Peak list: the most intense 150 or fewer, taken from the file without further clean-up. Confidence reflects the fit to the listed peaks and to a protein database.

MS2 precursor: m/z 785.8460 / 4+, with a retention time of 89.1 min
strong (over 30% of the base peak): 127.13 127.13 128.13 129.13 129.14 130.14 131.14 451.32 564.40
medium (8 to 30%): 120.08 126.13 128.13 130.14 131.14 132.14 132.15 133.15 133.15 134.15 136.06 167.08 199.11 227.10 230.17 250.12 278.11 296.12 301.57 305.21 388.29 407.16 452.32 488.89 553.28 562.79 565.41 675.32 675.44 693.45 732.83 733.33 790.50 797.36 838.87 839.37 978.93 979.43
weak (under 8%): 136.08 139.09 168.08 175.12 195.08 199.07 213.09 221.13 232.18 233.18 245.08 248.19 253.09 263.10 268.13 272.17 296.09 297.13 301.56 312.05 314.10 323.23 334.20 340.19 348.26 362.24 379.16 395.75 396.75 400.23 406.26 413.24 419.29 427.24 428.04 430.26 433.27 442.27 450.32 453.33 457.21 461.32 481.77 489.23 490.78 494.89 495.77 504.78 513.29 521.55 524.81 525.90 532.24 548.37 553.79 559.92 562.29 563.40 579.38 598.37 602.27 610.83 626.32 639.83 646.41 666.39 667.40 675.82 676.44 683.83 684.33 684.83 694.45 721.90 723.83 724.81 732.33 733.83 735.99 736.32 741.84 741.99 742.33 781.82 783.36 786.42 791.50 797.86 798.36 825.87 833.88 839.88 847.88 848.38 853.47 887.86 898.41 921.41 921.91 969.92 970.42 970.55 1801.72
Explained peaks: 451.32 -> y_1, 564.40 -> y_2, 693.45 -> y_3, 790.50 -> y_4, 395.75 -> y_4++, 461.32 -> b_1, 598.37 -> b_2, 602.27 -> b_6++, 781.82 -> b_9++, 521.55 -> b_9+++, 675.44 -> y_3-H2O, 430.26 -> y_5-H3PO4++, 838.87 -> y_11-NH3++, 667.40 -> b_3-H3PO4, 334.20 -> b_3-H3PO4++, 853.47 -> b_4-H3PO4, 427.24 -> b_4-H3PO4++, 495.77 -> b_5-H3PO4++, 553.28 -> b_6-H3PO4++, 675.32 -> b_8-H3PO4++, 732.83 -> b_9-H3PO4++, 797.36 -> b_10-H3PO4++, 847.88 -> b_11-H3PO4++, 887.86 -> b_11-H2O++, 921.41 -> b_12-H3PO4++, 978.93 -> b_13-H3PO4++, 199.11 -> internal-PE-CO, 227.10 -> internal-PE, 245.08 -> internal-DE, 253.09 -> internal-HD, 263.10 -> internal-FD, 340.19 -> internal-PEL, 120.08 -> imm F, 305.21 -> tag ion, 126.13 -> tag reporter, 127.13 -> tag reporter, 127.13 -> tag reporter, 128.13 -> tag reporter, 128.13 -> tag reporter, 129.13 -> tag reporter, 129.14 -> tag reporter, 130.14 -> tag reporter, 130.14 -> tag reporter, 131.14 -> tag reporter, 131.14 -> tag reporter, 132.14 -> tag reporter, 132.15 -> tag reporter, 133.15 -> tag reporter, 133.15 -> tag reporter, 134.15 -> tag reporter, 452.32 -> y_1 13C, 453.33 -> y_1 13C2, 553.79 -> b_6-H3PO4++ 13C, 565.41 -> y_2 13C, 675.82 -> b_8-H3PO4++ 13C, 676.44 -> y_3-H2O 13C, 694.45 -> y_3 13C, 733.33 -> b_9-H3PO4++ 13C, 733.83 -> b_9-H3PO4++ 13C2, 791.50 -> y_4 13C, 797.86 -> b_10-H3PO4++ 13C, 798.36 -> b_10-H3PO4++ 13C2, 839.37 -> y_11-NH3++ 13C, 839.88 -> y_11-NH3++ 13C2, 848.38 -> b_11-H3PO4++ 13C, 921.91 -> b_12-H3PO4++ 13C, 979.43 -> b_13-H3PO4++ 13C
Proposed sequence: (tmtpro)-RHS(ph)WHDEDDETFDES(ph)PELK(tmtpro)
How sure: firm
Modifications: a TMTpro tag on the N-terminus, phosphorylation on S3, phosphorylation on S15 and a TMTpro tag on K19 | Error: +2.9 ppm | Share of listed intensity explained: 71% | Protein's organism: Mus musculus | Residues whose order the peaks leave open: S3-D6, E7-D9, E10-S15

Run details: Sample from Mus musculus. The sample: material: brain. Proteins were subjected to digestion with trypsin. Acquired on Q Exactive HF with HCD.